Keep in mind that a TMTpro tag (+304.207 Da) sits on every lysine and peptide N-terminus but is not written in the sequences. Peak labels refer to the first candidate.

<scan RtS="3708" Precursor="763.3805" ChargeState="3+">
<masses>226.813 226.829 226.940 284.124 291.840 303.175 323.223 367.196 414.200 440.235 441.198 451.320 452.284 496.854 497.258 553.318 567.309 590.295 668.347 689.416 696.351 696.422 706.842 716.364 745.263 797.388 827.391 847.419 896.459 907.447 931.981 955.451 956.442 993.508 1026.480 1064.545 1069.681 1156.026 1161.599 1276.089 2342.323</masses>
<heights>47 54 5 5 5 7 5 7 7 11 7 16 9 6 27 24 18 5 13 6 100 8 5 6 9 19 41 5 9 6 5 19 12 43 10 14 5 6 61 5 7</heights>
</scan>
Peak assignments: 303.175 [y3 +GAR] | 440.235 [y4 +H] | 553.318 [y5 +I] | 668.347 [y6 +D] | 797.388 [y7 +E] | 896.459 [y8 +V] | 993.508 [y9 +P] | 497.258 [y9(2+)] | 1064.545 [y10 +A] | 1161.599 [y11 +P] | 452.284 [b1 +F] | 567.309 [b2 +D] | 696.351 [b3 +E] | 827.391 [b4 +M] | 955.451 [b5 +Q] | 1026.480 [b6 +A] | 367.196 [internal-TPAP] | 441.198 [internal-PVED]
Proposed peptides:
  FDEMQATPAPVEDIHGAR (99%)
Theoretical neutral mass: 2287.1228 Da; Bond coverage: 15 of 17; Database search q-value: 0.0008

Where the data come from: The proteins had been digested by trypsin. The instrument used was Orbitrap Fusion Lumos.